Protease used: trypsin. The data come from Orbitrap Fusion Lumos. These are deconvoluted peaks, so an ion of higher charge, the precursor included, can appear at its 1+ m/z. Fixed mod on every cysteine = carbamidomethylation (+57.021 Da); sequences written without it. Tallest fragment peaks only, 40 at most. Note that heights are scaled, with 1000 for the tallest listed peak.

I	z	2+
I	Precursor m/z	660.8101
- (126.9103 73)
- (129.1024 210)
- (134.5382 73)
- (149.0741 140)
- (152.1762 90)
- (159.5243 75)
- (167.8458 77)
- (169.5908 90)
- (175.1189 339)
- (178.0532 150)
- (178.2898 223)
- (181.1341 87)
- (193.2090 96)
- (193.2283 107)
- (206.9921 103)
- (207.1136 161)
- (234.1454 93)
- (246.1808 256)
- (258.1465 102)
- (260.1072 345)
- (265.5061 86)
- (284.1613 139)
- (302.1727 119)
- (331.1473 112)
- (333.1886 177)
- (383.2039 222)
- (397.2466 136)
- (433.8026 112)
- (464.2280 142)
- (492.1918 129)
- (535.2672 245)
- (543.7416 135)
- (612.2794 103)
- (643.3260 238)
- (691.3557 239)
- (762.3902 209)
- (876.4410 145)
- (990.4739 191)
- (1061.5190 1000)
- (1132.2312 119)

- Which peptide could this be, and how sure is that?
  {"MQANNAK(+27.99)AMSAR": "90%"}

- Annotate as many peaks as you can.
  175.1189  y1
260.1072  b2
331.1473  b3
333.1886  y3
464.2280  y4
535.2672  y5
691.3557  y6
762.3902  y7
876.4410  y8
990.4739  y9
1061.5190  y10

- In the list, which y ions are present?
  y1, y3, y4, y5, y6, y7, y8, y9 and y10.

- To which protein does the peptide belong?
  Large ribosomal subunit protein eL29 (RPL29, P47914, Homo sapiens), residues 57 to 68.

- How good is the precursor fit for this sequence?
  The deviation from the calculated m/z of 660.8110 is -1.4 ppm.

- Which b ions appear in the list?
  b2 and b3.